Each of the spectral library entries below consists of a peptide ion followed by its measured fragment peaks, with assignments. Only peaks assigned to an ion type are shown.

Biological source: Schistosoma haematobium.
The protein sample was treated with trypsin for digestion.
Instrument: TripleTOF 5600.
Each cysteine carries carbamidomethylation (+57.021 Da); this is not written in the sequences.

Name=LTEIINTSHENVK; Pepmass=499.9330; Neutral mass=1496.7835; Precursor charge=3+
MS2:
[86.098, 62.5] imm(L/I)
[187.145, 54.2] a2
[197.127, 21.9] b2-H2O
[203.105, 25.0] internal TE-CO
[215.139, 50.1] b2
[228.134, 22.1] internal IN
[231.099, 66.7] internal TE
[326.173, 41.7] b3-H2O
[344.179, 16.7] b3
[455.192, 20.8] internal TSHE
[489.265, 37.5] y4
[692.865, 56.4] y12 2+
[814.406, 12.5] y7
[910.437, 8.3] y8-H2O
[911.427, 12.5] y8-NH3
[928.453, 56.4] y8
[1041.536, 41.7] y9
[1154.627, 37.6] y10
[1265.654, 45.8] y11-H2O
[1283.659, 100.0] y11
Estimated probability: 0.99

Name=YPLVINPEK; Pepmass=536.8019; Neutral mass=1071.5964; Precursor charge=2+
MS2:
[84.082, 13.6] imm(K-NH3)
[86.098, 32.0] imm(L/I)
[129.103, 24.0] y1-H2O
[130.085, 7.6] y1-NH3
[136.076, 40.0] imm(Y)
[147.111, 10.3] y1
[233.129, 23.0] a2
[258.146, 15.0] y2-H2O
[261.121, 18.0] b2
[310.213, 24.3] internal PLV
[327.204, 10.0] internal VIN
[373.210, 43.0] y3
[445.277, 9.0] a4
[469.238, 5.3] y4-H2O
[470.222, 23.6] y4-NH3
[473.276, 16.6] b4
[487.249, 30.0] y4
[600.333, 44.0] y5
[699.403, 73.0] y6
[812.486, 57.3] y7
[909.542, 74.0] y8
[926.497, 6.0] b8
[1072.603, 100.0] prec
Estimated probability: 0.99

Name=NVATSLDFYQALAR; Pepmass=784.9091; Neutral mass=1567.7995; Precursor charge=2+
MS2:
[86.098, 10.8] imm(L/I)
[120.079, 7.7] imm(F)
[136.078, 12.7] imm(Y)
[175.120, 19.9] y1
[186.125, 100.0] a2
[197.093, 7.7] b2-NH3
[214.120, 53.6] b2
[246.161, 21.5] y2
[267.147, 10.8] b3-H2O
[268.132, 12.3] b3-NH3
[285.158, 35.2] b3
[316.152, 6.2] internal SLD
[342.208, 8.1] y3-NH3
[359.244, 12.3] y3
[369.175, 7.0] b4-NH3
[386.205, 15.3] b4
[417.199, 7.7] internal TSLD
[430.283, 24.5] y4
[510.239, 7.7] internal FYQA
[541.303, 6.1] y5-NH3
[558.335, 18.9] y5
[568.305, 11.1] b6-H2O
[586.313, 8.5] b6
[721.407, 39.8] y6
[868.476, 41.4] y7
[983.487, 67.4] y8
[1096.570, 10.7] y9
[1183.603, 23.0] y10
[1284.666, 65.9] y11
[1355.707, 65.9] y12
Estimated probability: 0.99